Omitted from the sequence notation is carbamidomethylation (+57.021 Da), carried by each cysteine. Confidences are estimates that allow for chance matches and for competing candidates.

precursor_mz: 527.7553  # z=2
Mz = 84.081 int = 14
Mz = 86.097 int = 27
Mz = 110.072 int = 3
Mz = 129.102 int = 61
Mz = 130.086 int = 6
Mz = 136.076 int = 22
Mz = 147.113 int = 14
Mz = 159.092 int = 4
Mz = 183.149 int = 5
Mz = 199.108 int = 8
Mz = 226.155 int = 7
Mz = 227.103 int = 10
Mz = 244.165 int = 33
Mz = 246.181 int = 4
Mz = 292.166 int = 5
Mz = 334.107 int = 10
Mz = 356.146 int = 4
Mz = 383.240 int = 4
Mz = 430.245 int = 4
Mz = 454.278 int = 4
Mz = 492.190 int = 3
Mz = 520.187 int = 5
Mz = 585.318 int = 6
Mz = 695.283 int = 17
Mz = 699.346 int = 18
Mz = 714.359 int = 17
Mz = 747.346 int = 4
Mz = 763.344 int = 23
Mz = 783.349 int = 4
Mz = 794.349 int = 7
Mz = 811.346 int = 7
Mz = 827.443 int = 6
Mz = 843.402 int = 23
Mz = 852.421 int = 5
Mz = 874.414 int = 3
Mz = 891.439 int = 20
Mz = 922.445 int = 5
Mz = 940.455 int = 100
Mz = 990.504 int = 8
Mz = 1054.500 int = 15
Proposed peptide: YKDM(ox)AWPK
ID confidence: secure
Runners-up: none found
Mods: oxidation on M4
Cleavages seen: 5 of 7
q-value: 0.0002
Stretches of unproven order: D3-A5
Fragment assignments:
Mz = 84.081 int = 14 assignment = immonium K-NH3
Mz = 86.097 int = 27 assignment = ?
Mz = 110.072 int = 3 assignment = ?
Mz = 129.102 int = 61 assignment = y(1)-H2O
Mz = 130.086 int = 6 assignment = y(1)-NH3
Mz = 136.076 int = 22 assignment = immonium Y
Mz = 147.113 int = 14 assignment = y(1)
Mz = 159.092 int = 4 assignment = immonium W
Mz = 183.149 int = 5 assignment = ?
Mz = 199.108 int = 8 assignment = ?
Mz = 226.155 int = 7 assignment = y(2)-H2O
Mz = 227.103 int = 10 assignment = ?
Mz = 244.165 int = 33 assignment = y(2)
Mz = 246.181 int = 4 assignment = ?
Mz = 292.166 int = 5 assignment = b(2)
Mz = 334.107 int = 10 assignment = internal DM(ox)A
Mz = 356.146 int = 4 assignment = ?
Mz = 383.240 int = 4 assignment = ?
Mz = 430.245 int = 4 assignment = y(3)
Mz = 454.278 int = 4 assignment = ?
Mz = 492.190 int = 3 assignment = ?
Mz = 520.187 int = 5 assignment = internal DM(ox)AW
Mz = 585.318 int = 6 assignment = ?
Mz = 695.283 int = 17 assignment = ?
Mz = 699.346 int = 18 assignment = y(6)-CH4SO
Mz = 714.359 int = 17 assignment = ?
Mz = 747.346 int = 4 assignment = b(6)-CH4SO
Mz = 763.344 int = 23 assignment = y(6)
Mz = 783.349 int = 4 assignment = a(6)
Mz = 794.349 int = 7 assignment = ?
Mz = 811.346 int = 7 assignment = b(6)
Mz = 827.443 int = 6 assignment = y(7)-CH4SO
Mz = 843.402 int = 23 assignment = ?
Mz = 852.421 int = 5 assignment = ?
Mz = 874.414 int = 3 assignment = y(7)-NH3
Mz = 891.439 int = 20 assignment = y(7)
Mz = 922.445 int = 5 assignment = ?
Mz = 940.455 int = 100 assignment = ?
Mz = 990.504 int = 8 assignment = ?
Mz = 1054.500 int = 15 assignment = precursor

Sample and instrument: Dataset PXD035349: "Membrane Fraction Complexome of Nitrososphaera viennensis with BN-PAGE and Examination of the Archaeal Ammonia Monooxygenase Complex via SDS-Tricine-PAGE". The material is from Nitrososphaera viennensis EN76. The study characterises the membrane protein complexes of the ammonia-oxidizing archaeon Nitrososphaera viennensis to determine the subunit composition of the ammonia monooxygenase (AMO) complex. Membrane proteins from bioreactor-grown cells were separated by blue native PAGE, and gel bands were analysed by proteomics. The main AMO band was further resolved by SDS-Tricine-PAGE, and an AmoC band was digested with trypsin, chymotrypsin or GluC to distinguish AmoC homologs. Peptides were produced with trypsin as the protease. Data acquired on Q Exactive HF. Fragment peaks have been charge-reduced to 1+ wherever their charge could be determined.